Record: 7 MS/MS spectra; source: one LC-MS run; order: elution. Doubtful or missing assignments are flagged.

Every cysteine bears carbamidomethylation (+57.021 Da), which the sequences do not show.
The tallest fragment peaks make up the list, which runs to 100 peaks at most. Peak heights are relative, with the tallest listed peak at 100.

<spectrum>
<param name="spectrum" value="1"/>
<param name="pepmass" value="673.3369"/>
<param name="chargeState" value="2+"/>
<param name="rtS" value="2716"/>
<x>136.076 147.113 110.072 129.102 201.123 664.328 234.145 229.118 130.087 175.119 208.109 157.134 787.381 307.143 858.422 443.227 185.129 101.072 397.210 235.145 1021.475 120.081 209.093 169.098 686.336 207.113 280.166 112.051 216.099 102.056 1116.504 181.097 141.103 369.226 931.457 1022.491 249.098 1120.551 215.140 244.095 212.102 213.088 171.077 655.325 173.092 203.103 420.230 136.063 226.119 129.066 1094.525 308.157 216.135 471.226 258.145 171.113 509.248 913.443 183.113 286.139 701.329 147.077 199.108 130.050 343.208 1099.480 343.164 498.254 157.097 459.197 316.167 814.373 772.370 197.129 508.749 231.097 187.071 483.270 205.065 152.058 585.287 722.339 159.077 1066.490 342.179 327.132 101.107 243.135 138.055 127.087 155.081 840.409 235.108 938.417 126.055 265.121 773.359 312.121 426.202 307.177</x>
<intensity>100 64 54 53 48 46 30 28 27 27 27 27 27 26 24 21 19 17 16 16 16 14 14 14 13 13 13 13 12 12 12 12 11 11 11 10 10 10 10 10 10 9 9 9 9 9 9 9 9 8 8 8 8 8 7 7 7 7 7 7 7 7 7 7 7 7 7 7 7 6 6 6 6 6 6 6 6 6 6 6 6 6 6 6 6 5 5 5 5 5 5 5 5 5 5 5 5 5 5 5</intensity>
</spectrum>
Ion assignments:
imm(Y): 136.076
y1: 147.113
y1-H2O: 129.102
parent-H2O^2: 664.328
y2: 234.145
y1-NH3: 130.087
b2-H2O: 208.109
y7: 787.381
y8: 858.422
a1: 101.072
y3: 397.210
y9: 1021.475
b2-NH3: 209.093
y6: 686.336
b9-H2O: 931.457
y10: 1120.551
b2: 226.119
b10-H2O: 1094.525
b3-NH3: 308.157
y2-H2O: 216.135
b4-NH3: 471.226
y4: 498.254
y5: 585.287
imm(K): 101.107
y8-H2O: 840.409
b3-H2O: 307.177
Matches:
* QPVYATTSTYSK	very strong
Mods: none
Molecular formula: C60H92N14O21
Monoisotopic mass: 1344.6561 Da
Mass error: +2.3 ppm
Taxon: Caenorhabditis elegans
Measured neutral mass: 1344.659 Da

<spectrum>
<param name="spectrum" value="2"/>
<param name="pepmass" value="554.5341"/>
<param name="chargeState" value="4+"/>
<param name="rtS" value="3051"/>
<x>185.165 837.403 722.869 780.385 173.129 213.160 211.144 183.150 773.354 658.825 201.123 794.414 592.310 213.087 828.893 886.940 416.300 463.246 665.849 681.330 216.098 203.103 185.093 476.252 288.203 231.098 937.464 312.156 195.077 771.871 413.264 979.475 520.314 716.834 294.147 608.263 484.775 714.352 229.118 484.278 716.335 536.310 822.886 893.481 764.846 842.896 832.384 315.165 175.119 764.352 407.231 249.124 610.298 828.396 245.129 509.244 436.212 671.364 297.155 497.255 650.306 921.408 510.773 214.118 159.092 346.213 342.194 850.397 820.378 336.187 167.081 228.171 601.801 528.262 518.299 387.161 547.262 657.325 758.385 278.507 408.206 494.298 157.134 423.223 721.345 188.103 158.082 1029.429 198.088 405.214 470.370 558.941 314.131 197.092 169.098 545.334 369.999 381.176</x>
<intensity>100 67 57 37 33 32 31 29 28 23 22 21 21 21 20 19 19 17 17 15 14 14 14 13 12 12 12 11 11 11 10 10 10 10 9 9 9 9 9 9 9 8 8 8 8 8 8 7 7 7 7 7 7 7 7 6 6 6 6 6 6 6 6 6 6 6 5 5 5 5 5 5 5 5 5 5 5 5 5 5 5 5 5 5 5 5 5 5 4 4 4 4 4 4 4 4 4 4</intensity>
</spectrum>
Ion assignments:
a2: 185.165
y13^2: 837.403
y11^2: 722.869
y12^2: 780.385
b2: 213.160
y6-NH3: 794.414
y9^2: 592.310
y13-NH3^2: 828.893
y14^2: 886.940
y3: 416.300
y10^2: 665.849
y15^2: 937.464
y12-NH3^2: 771.871
y11-NH3^2: 714.352
y7^2: 484.278
internal-TVN: 315.165
y13-H2O^2: 828.396
internal-TVN-H2O: 297.155
Matches:
* LVETVNN[Deamidated]NFSERHEEIRK	strong
Mods: deamidation on N7
Molecular formula: C94H151N29O33
Monoisotopic mass: 2214.1029 Da
Mass error: +2.0 ppm
Taxon: Caenorhabditis elegans
Measured neutral mass: 2214.107 Da

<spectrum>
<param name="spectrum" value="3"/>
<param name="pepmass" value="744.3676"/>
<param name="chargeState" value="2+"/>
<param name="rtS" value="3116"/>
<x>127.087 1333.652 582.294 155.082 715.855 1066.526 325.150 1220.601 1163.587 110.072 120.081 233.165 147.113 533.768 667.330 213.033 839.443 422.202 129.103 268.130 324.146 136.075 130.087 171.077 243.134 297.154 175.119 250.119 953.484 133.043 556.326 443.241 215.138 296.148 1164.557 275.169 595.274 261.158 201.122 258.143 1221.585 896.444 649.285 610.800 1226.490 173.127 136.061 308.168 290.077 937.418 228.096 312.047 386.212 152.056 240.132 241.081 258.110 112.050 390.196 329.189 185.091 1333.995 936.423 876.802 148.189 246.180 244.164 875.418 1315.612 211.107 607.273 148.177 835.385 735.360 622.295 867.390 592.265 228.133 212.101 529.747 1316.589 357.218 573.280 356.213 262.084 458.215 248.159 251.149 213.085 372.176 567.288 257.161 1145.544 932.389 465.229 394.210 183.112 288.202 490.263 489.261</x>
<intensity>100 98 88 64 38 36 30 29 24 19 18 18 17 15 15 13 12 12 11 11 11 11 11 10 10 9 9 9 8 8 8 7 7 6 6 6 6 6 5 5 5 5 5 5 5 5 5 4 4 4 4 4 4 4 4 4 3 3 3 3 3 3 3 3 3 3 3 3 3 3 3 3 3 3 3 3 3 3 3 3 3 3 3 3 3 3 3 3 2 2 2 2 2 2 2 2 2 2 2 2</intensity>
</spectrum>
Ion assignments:
a2: 127.087
y15: 1333.652
y13^2: 582.294
b2: 155.082
y16^2: 715.855
y12: 1066.526
b4: 325.150
y14: 1220.601
y13: 1163.587
y12^2: 533.768
y15^2: 667.330
y9: 839.443
b5: 422.202
b3: 268.130
internal-P[Oxidation]G: 171.077
internal-EL: 243.134
a4: 297.154
y1: 175.119
b3-H2O: 250.119
y11: 953.484
y6: 556.326
y5: 443.241
internal-EL-CO: 215.138
y10: 896.444
b8: 649.285
y14^2: 610.800
internal-P[Oxidation]GG: 228.096
y4: 386.212
a3: 240.132
y3: 329.189
internal-PP[Oxidation]: 211.107
parent-H2O^2: 735.360
b7: 592.265
internal-LGG: 228.133
internal-GGP: 212.101
y13-H2O^2: 573.280
a5: 394.210
internal-PP[Oxidation]-CO: 183.112
Matches:
* GPP[Oxidation]GPP[Oxidation]GGPGELGGPGR	strong
Mods: oxidation on P3 and oxidation on P6
Molecular formula: C63H98N20O22
Monoisotopic mass: 1486.7165 Da
Mass error: +2.8 ppm
Measured neutral mass: 1486.721 Da

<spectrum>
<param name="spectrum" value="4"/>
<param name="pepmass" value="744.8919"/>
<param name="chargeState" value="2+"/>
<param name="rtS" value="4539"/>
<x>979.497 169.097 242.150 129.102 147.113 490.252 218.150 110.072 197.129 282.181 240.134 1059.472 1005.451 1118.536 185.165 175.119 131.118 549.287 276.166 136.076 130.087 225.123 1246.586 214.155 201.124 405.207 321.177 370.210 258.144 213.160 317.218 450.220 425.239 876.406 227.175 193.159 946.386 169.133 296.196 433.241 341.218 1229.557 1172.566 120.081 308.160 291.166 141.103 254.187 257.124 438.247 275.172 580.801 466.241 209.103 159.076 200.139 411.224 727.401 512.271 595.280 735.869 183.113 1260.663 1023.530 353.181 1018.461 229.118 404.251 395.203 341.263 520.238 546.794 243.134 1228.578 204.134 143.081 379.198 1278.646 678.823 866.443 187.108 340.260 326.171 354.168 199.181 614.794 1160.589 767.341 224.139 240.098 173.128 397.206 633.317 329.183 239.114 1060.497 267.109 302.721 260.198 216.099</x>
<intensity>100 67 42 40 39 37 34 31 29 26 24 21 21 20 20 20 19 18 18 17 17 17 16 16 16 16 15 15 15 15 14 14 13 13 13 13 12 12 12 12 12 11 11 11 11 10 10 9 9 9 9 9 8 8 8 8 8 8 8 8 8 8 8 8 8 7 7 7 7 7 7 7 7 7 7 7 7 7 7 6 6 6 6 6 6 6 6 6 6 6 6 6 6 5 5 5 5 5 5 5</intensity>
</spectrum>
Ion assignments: -
Matches: none found
Measured neutral mass: 1487.769 Da

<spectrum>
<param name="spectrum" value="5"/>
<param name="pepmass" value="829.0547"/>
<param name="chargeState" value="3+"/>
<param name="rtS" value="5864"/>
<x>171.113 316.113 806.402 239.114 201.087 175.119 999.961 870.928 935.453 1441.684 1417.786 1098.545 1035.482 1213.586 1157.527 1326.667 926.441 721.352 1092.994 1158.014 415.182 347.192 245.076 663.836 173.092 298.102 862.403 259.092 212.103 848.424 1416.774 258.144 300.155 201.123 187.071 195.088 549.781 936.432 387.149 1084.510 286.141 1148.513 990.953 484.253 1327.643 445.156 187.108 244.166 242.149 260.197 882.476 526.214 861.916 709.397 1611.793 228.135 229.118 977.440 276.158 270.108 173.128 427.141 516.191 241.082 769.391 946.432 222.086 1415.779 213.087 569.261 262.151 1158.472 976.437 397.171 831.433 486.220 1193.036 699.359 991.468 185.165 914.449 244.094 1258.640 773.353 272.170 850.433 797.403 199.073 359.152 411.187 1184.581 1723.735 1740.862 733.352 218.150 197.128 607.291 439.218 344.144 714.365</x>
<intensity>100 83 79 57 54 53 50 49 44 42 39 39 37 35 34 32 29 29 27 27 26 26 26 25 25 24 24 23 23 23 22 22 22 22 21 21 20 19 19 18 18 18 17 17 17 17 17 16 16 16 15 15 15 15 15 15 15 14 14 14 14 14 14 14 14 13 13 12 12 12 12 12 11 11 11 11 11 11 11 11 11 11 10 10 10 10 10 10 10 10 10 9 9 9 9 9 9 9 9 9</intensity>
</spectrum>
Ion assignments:
b2: 171.113
internal-AED: 316.113
y14^2: 806.402
internal-AE: 201.087
y17^2: 999.961
y15^2: 870.928
y16^2: 935.453
y12: 1441.684
y9: 1098.545
y18^2: 1035.482
y10: 1213.586
y20^2: 1157.527
y11: 1326.667
y16-H2O^2: 926.441
y12^2: 721.352
y19^2: 1092.994
b4: 415.182
y3: 347.192
internal-ED: 245.076
y11^2: 663.836
internal-AE-CO: 173.092
internal-AED-H2O: 298.102
y15-NH3^2: 862.403
internal-EE: 259.092
y2-H2O: 258.144
b3: 300.155
internal-ID-CO: 201.123
internal-DA: 187.071
y9^2: 549.781
b17^2: 936.432
internal-AEDA: 387.149
internal-GID: 286.141
y20-H2O^2: 1148.513
y17-H2O^2: 990.953
y4: 484.253
internal-EDAE: 445.156
y7: 882.476
y15-H2O^2: 861.916
y14: 1611.793
internal-ID: 229.118
y2: 276.158
internal-EE-H2O: 241.082
y6: 769.391
b11: 1158.472
b4-H2O: 397.171
b5: 486.220
y21^2: 1193.036
y17-NH3^2: 991.468
y14-H2O^2: 797.403
y15: 1740.862
y10^2: 607.291
internal-DID: 344.144
Matches:
* VAEDAEEEGIDIDSEIREHAEK via the M+1 peak	very strong
Mods: none
Molecular formula: C102H162N28O44
Monoisotopic mass: 2483.1300 Da
Taxon: Caenorhabditis elegans
Measured neutral mass: 2484.142 Da (M+1 peak)

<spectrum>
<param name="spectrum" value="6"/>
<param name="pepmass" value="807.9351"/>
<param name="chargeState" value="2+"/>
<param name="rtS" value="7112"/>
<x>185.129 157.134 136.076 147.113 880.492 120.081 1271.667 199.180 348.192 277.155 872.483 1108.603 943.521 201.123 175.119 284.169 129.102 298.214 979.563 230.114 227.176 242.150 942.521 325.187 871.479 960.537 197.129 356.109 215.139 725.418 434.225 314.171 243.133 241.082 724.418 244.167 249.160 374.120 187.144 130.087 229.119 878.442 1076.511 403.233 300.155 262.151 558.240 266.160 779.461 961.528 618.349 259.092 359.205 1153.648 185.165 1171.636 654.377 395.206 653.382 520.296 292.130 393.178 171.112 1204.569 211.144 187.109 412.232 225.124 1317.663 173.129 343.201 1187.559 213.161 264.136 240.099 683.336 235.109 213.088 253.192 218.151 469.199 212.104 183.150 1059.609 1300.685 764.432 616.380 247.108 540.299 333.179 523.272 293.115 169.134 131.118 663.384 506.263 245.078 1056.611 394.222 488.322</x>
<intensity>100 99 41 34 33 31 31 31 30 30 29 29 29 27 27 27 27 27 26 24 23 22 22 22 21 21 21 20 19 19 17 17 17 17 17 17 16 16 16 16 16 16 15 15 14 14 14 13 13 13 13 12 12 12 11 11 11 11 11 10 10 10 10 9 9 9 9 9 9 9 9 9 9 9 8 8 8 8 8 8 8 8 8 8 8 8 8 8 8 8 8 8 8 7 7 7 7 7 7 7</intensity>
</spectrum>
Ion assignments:
imm(Y): 136.076
y7: 880.492
y10: 1271.667
y9: 1108.603
y1: 175.119
y8: 979.563
b3-H2O: 325.187
b2-H2O: 197.129
b2: 215.139
a2: 187.144
y2: 262.151
b3: 343.201
y5: 616.380
b4: 506.263
y4: 488.322
Matches:
* ITQYEVTYQLISR via the M+1 peak	very strong
Mods: none
Molecular formula: C73H116N18O23
Monoisotopic mass: 1612.8461 Da
Taxon: Caenorhabditis elegans
Measured neutral mass: 1613.856 Da (M+1 peak)

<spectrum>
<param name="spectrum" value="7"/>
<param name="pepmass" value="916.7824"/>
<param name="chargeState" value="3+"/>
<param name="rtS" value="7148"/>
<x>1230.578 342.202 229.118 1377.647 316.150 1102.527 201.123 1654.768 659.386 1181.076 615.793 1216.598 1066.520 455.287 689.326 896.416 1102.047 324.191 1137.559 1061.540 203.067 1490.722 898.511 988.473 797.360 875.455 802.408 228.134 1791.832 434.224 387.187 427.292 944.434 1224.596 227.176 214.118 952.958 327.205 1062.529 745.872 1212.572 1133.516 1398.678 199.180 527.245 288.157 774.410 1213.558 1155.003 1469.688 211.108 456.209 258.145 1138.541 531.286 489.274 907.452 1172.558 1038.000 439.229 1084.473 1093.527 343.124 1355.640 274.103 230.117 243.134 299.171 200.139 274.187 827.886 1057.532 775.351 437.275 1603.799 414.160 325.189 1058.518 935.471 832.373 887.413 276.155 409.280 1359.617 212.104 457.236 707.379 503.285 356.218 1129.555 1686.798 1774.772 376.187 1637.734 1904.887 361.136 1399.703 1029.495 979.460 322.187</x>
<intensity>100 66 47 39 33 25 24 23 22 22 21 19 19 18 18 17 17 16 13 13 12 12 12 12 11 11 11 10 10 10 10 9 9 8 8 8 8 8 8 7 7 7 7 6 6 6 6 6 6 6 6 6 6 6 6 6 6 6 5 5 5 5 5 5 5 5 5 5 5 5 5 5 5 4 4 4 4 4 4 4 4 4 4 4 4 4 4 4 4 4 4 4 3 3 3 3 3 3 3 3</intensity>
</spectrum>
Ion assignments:
b3: 316.150
y13: 1654.768
y5: 659.386
y21^2: 1181.076
y22^2: 1216.598
y18^2: 1066.520
y14^2: 896.416
y19^2: 1102.047
y20^2: 1137.559
y8: 1061.540
b2: 203.067
y16^2: 988.473
y7: 875.455
internal-AGV: 228.134
y14: 1791.832
b4: 387.187
y15-NH3^2: 944.434
y9: 1224.596
y15^2: 952.958
b6-H2O: 527.245
a3: 288.157
y6: 774.410
y11: 1469.688
b5-H2O: 456.209
y2-H2O: 258.145
y21-NH3^2: 1172.558
y17^2: 1038.000
y19-NH3^2: 1093.527
y10: 1355.640
internal-AAGV: 299.171
y13^2: 827.886
y14-H2O^2: 887.413
y2: 276.155
b17: 1686.798
y13-NH3: 1637.734
y15: 1904.887
y17-NH3^2: 1029.495
y16-H2O^2: 979.460
internal-ALH: 322.187
Matches:
* SDIASAAGVALHGQNMYWTDNRLEK via the M+1 peak	very strong
Mods: none
Molecular formula: C118H183N35O39S
Monoisotopic mass: 2746.3133 Da
Taxon: Caenorhabditis elegans
Measured neutral mass: 2747.325 Da (M+1 peak)

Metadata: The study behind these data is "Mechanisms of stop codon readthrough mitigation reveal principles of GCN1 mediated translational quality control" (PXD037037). The study's record names Caenorhabditis elegans and Homo sapiens. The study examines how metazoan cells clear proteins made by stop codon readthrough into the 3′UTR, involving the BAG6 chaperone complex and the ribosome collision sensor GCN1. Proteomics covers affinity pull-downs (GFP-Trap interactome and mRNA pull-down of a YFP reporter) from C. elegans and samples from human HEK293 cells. Proteolysis was carried out with trypsin. Instrument: Q Exactive HF, HCD.